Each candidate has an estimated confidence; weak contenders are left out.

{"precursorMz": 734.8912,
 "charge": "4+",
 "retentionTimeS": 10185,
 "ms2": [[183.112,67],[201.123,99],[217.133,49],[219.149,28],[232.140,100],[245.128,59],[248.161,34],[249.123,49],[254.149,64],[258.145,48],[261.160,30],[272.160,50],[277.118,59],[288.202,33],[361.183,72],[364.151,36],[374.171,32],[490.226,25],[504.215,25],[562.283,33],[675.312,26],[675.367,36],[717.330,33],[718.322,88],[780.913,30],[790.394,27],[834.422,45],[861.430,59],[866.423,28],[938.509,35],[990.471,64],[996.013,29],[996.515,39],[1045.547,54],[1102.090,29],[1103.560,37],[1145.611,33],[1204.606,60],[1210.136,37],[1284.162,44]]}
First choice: ISAVFESIVDSTKNKLTIEADIANETK (very high, 99%)
PTMs: none; Formula: C128H214N32O46; Calculated mass: 2935.5390 Da; Error: -1.1 ppm; Source protein: Bacteriochlorophyll a protein (fmoA, Q46393); Protein positions: 67-93; Precursor neutral mass: 2935.536 Da
Marked peaks: y2 248.161, y5 562.283, y6 675.367, y7 790.394, y8 861.430, y9 990.471, y10 1103.560, y11 1204.606, y17^2+ 938.509, y18^2+ 996.013, y19^2+ 1045.547, y20^2+ 1102.090, y21^2+ 1145.611, y22^2+ 1210.136, b2 201.123, b3 272.160, b2-18 183.112, b3-18 254.149, int FE-28 249.123, int SAV 258.145, int FE 277.118, int FES 364.151, y18^2+ isotope 996.515

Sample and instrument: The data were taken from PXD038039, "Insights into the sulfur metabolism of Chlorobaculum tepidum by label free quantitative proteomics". The material is from Chlorobaculum tepidum TLS. Conditions of this sample: material: whole cell lysate; time: 40 hours post incubation. Proteolytic enzyme: trypsin. Spectra were acquired by HCD fragmentation.